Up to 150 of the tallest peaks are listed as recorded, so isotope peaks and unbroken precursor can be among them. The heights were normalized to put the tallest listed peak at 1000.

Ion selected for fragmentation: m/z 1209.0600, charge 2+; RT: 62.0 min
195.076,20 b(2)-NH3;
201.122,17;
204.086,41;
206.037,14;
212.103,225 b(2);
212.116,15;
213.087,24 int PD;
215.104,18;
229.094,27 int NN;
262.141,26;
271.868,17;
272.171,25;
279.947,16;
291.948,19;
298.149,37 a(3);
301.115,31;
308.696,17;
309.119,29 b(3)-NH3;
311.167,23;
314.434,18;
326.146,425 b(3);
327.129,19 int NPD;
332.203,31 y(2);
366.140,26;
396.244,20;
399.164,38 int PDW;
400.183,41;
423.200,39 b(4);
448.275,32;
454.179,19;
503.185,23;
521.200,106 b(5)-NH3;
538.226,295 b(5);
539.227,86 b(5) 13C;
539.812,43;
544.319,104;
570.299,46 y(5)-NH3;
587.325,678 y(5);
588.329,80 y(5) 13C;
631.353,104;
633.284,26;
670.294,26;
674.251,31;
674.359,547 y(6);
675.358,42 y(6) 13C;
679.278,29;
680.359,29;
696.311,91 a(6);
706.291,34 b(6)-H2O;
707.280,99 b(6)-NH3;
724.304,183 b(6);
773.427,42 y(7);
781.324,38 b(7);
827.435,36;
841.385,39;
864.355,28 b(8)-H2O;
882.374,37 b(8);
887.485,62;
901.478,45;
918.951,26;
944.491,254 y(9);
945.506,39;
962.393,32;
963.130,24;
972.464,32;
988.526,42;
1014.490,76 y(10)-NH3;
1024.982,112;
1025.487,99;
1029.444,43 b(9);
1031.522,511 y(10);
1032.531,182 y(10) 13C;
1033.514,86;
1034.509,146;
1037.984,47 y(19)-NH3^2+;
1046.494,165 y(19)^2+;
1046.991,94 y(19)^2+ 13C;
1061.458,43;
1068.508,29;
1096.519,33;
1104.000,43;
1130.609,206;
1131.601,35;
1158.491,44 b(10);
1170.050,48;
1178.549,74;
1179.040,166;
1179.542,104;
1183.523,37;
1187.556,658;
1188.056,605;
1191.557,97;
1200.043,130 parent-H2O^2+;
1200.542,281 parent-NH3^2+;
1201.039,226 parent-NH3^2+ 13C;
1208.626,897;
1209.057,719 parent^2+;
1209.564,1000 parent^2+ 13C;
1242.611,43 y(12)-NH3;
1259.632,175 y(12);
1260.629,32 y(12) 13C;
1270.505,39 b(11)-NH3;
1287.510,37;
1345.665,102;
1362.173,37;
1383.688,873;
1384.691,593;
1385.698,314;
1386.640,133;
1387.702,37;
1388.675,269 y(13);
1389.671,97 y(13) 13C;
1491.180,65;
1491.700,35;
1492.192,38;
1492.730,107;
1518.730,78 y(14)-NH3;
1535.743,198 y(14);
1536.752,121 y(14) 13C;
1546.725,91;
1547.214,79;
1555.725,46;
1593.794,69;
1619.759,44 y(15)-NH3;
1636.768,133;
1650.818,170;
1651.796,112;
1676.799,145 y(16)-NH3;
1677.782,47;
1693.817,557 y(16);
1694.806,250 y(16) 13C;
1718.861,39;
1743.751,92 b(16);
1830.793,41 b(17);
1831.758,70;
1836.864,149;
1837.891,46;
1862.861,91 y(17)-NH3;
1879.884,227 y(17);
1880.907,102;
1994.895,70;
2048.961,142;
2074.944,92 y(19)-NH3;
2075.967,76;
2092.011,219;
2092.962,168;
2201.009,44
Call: PNNPDWGTFEEVSGNVSPGTR(+0.98)R
Estimated confidence: tentative
Also possible: PNNPDWGTFEEVSGNVSPGTRR(+0.98) (tentative)
The site of the modification is ambiguous.
Protein: Fibrinogen alpha chain (FGA, P02671)
Precursor neutral mass: 2416.105 Da

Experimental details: The biological source of the sample is Homo sapiens. Conditions of this sample: material: exosomes (extracellular vesicles) from AML blasts; clinical group: acute myeloid leukemia; method: LC-MS/MS, Q Exactive. The protease used was trypsin. Fragmentation: HCD.